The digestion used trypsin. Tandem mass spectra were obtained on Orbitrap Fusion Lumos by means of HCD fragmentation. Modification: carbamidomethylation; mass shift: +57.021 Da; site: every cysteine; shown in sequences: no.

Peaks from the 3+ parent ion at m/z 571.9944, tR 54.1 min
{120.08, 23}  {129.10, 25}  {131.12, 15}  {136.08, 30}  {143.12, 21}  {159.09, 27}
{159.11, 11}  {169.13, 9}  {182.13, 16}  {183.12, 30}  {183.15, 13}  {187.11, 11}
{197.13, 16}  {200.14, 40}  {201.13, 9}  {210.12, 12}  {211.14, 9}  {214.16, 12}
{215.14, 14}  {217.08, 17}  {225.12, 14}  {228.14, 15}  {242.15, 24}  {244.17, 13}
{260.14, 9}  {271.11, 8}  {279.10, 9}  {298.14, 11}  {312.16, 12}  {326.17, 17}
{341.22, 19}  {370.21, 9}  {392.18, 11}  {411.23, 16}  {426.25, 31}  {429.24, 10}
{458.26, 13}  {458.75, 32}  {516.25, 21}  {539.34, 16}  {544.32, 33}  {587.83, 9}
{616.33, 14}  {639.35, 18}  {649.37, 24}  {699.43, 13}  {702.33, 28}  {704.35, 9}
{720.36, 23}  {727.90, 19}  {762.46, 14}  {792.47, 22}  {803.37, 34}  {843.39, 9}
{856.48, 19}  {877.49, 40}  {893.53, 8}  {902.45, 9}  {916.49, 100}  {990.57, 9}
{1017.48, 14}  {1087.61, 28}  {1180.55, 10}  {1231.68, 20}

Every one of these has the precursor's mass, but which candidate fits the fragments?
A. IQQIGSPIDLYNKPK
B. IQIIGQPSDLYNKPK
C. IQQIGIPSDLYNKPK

Final answer: A, IQQIGSPIDLYNKPK. Ion matches (b and y): 12 for A, 5 for B and 9 for C.

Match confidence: 99%
Peak assignments:
877.49	y_7
544.32	y_9²⁺
136.08	Imm-Y
1087.61	y_9
129.10	y_1-H2O
649.37	y_5
242.15	b_2
1231.68	y_11
727.90	y_13-H2O²⁺
326.17	internal-PID
616.33	y_11²⁺
225.12	b_2-NH3
762.46	y_6
244.17	y_2
214.16	a_2
392.18	internal-DLY
587.83	y_10²⁺
370.21	b_3
990.57	y_8